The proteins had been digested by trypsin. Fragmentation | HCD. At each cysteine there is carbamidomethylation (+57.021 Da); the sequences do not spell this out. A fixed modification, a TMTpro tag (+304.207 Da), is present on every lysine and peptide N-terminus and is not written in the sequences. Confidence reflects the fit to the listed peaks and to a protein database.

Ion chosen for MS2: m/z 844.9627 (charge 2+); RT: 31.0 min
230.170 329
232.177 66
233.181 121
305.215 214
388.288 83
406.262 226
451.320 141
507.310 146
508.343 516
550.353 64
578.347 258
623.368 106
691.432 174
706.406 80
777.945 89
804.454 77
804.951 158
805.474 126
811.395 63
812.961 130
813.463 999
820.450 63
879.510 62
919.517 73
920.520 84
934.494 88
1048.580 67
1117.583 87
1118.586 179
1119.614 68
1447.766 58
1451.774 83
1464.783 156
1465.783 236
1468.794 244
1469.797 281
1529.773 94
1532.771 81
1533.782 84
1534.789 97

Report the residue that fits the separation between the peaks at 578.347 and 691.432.
A residue mass of 113.084, that of leucine or isoleucine (L/I), matches the observed gap of 113.085.

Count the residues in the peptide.
It contains 10 residues.

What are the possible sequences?
TTALNNM[+15.9949]DGK
Match confidence: secure, 99%

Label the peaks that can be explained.
whole tag	305.215
b1	406.262
y1	451.320
b2	507.310
y2	508.343
a3	550.353
b3	578.347
y3	623.368
b4	691.432
y4-CH4SO	706.406
b5	805.474
prec-CH4SO^2	812.961
y5-CH4SO	820.450
b6	919.517
b6 iso1	920.520
y6-CH4SO	934.494
b8-CH4SO	1117.583

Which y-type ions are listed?
y1, y2 and y3.